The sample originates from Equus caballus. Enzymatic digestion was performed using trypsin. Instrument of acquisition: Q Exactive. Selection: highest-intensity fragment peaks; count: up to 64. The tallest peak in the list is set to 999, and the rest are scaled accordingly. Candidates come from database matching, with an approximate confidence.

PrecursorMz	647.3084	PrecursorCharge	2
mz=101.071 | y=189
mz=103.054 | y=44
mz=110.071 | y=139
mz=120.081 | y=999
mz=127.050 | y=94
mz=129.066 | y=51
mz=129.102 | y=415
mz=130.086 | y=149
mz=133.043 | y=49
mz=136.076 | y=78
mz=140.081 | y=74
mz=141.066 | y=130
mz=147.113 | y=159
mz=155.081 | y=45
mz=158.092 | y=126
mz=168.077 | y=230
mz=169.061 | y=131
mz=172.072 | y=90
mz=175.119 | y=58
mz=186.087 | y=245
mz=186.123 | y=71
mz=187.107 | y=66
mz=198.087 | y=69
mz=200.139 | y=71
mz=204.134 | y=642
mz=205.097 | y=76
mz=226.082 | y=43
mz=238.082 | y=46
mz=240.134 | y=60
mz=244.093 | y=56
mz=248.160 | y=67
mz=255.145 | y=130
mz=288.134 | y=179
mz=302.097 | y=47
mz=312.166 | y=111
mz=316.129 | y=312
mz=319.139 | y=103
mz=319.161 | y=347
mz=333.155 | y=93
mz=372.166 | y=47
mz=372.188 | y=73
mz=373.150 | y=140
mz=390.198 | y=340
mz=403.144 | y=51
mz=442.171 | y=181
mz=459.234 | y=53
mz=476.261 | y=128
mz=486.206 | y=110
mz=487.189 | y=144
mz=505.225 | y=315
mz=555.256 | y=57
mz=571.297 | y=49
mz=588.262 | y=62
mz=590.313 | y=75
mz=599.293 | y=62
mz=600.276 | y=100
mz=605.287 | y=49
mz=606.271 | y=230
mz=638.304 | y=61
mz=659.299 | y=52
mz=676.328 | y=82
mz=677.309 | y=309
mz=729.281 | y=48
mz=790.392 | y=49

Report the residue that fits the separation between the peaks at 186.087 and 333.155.
A gap of 147.068 fits phenylalanine (F), residue mass 147.068.

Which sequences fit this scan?
QGFGNIATN(deam)ADGK
Chance of being right: 99%
Close rivals: n/a

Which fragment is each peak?
F immonium at 120.081, y2 at 204.134, y1-18 at 129.102, y3 at 319.161, y4 at 390.198, y5 at 505.225, b3-17 at 316.129, y7 at 677.309, b2 at 186.087, b2-18 at 168.077, y6 at 606.271, a1 at 101.071, y1 at 147.113, y1-17 at 130.086, b5-17 at 487.189, b4-17 at 373.150, b2-17 at 169.061, a2 at 158.092, b5-18 at 486.206, internal FGN at 319.139, b6-17 at 600.276, b3 at 333.155, internal GN at 172.072, internal GF at 205.097, y4-18 at 372.188, y2-18 at 186.123, y2-17 at 187.107, y6-18 at 588.262, b6-18 at 599.293, prec-18^2 at 638.304, internal ADG at 244.093, y7-18 at 659.299, internal TN(deam)AD at 403.144, y8 at 790.392, b4-18 at 372.166, internal N(deam)AD at 302.097